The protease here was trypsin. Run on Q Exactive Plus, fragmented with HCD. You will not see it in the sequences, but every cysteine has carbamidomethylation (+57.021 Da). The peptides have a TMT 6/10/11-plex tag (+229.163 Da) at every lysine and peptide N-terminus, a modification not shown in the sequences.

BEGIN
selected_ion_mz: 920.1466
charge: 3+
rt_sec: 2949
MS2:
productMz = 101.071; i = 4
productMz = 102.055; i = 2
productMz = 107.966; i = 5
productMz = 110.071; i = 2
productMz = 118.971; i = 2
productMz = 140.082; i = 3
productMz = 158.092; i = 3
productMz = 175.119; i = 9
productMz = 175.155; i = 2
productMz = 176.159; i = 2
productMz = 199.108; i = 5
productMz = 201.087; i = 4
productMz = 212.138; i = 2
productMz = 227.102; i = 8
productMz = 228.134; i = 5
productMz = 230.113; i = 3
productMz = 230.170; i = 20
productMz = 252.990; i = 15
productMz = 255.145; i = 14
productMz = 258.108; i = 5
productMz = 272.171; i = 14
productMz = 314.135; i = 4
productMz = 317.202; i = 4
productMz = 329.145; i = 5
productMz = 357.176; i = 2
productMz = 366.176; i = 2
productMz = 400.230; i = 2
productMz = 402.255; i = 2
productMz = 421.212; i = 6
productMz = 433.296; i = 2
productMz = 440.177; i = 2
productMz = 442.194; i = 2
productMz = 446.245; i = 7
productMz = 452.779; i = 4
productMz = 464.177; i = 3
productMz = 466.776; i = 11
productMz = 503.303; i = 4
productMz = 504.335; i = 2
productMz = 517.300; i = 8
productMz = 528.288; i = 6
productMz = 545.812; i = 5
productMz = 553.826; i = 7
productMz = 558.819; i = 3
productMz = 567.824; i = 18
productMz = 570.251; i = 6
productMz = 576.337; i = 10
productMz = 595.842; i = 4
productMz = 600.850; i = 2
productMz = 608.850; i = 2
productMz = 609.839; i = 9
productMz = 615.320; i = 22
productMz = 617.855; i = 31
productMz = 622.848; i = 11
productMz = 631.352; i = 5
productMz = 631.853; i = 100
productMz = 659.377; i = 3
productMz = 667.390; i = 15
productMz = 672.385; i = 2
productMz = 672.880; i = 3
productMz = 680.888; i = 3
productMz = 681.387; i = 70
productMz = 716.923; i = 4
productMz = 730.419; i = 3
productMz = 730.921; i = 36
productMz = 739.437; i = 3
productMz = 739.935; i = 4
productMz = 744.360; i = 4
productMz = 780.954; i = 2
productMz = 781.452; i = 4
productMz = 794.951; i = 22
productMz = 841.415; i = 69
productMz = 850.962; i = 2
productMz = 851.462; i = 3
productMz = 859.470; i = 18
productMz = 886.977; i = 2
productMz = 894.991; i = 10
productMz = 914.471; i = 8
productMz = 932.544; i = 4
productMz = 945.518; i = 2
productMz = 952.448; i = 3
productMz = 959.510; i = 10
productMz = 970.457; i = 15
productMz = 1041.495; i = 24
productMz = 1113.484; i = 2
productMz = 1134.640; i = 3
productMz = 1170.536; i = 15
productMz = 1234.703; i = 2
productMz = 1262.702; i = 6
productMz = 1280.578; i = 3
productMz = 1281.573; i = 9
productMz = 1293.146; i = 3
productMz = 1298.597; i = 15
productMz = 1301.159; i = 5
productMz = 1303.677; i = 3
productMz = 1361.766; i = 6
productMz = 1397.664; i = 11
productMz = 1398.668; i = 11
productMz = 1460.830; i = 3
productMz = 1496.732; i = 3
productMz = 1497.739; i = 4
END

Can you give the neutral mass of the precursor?
2757.418 Da, obtained as 3 × (m/z − 1.00728).

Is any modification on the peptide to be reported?
No modifications to list.

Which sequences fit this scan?
1. SEKETTQVVQEAEPESGAQPR | confident, 99%

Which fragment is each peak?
{"b_7 2+": 631.853, "b_8 2+": 681.387, "y_8": 841.415, "b_9 2+": 730.921, "y_10": 1041.495, "b_10 2+": 794.951, "y_6": 615.320, "whole tag": 230.170, "b_6 2+": 567.824, "b_11 2+": 859.470, "y_12": 1298.597, "y_11": 1170.536, "y_9": 970.457, "y_2-NH3": 255.145, "y_2": 272.171, "b_7-H2O 2+": 622.848, "b_4 2+": 466.776, "y_13 iso1": 1398.668, "y_13": 1397.664, "b_13 2+": 959.510, "b_12 2+": 894.991, "y_12-NH3": 1281.573, "y_1": 175.119, "b_5 2+": 517.300, "prec-NH3 3+": 914.471, "int(EP)": 227.102, "b_2": 446.245, "int(PESGAQ)": 570.251, "b_7": 1262.702, "y_8 2+": 421.212, "y_5": 528.288, "b_8": 1361.766, "int(EP-CO)": 199.108, "int(QV)": 228.134, "int(QE)": 258.108, "int(QEA)": 329.145, "int(EA)": 201.087, "imm(Q)": 101.071, "y_7": 744.360, "y_14 iso1": 1497.739, "int(PES)": 314.135, "b_1": 317.202, "b_4": 932.544, "b_9": 1460.830, "y_12-H2O": 1280.578, "b_6-H2O 2+": 558.819, "b_6": 1134.640, "int(TQ)": 230.113, "y_1-NH3": 158.092, "y_14": 1496.732, "b_11-NH3 2+ iso1": 851.462, "y_9-H2O": 952.448, "b_8-NH3 2+": 672.880, "imm(E)": 102.055, "int(VQE)": 357.176, "y_3": 400.230, "b_3 2+": 402.255, "b_8-H2O 2+": 672.385, "int(PESGA)": 442.194, "a_7": 1234.703, "b_11-NH3 2+": 850.962}